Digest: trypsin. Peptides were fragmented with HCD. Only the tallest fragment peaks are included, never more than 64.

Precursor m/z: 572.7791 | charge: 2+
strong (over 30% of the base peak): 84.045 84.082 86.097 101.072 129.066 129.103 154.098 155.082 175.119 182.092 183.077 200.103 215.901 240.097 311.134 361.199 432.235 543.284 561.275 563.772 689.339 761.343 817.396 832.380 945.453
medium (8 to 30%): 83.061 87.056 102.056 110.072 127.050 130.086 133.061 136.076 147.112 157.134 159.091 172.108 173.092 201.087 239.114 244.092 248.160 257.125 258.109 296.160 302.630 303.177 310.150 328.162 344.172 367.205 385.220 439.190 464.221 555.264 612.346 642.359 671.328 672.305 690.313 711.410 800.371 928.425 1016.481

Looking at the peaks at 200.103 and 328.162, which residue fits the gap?
Here the gap is 128.059, a match for glutamine (Q) with its residue mass of 128.059.

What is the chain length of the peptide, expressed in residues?
9 residues long.

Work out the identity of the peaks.
175.119 y1+ +R
361.199 y2+ +W
432.235 y3+ +A
561.275 y4+ +E
689.339 y5+ +Q
817.396 y6+ +Q
945.453 y7+ +Q
1016.481 y8+ +A
200.103 b2+ +QA
328.162 b3+ +Q
344.172 y2-NH3+
671.328 y5-H2O+
672.305 y5-NH3+
800.371 y6-NH3+
928.425 y7-NH3+
464.221 y7-H2O++
182.092 b2-H2O+
183.077 b2-NH3+
310.150 b3-H2O+
311.134 b3-NH3+
439.190 b4-NH3+
101.072 a1+
172.108 a2+
563.772 parent-H2O++
173.092 int EA-CO
201.087 int EA
240.097 int QE-H2O
257.125 int QQ
258.109 int QE
84.045 imm(E-H2O)
102.056 imm(E)
159.091 imm(W)

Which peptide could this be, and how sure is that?
QAQQQEAWR
Confidence in the match: confident, 99%

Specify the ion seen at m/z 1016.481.
That's y8+ at m/z 1016.481, in other words the last 8 residues (AQQQEAWR), charge 1+.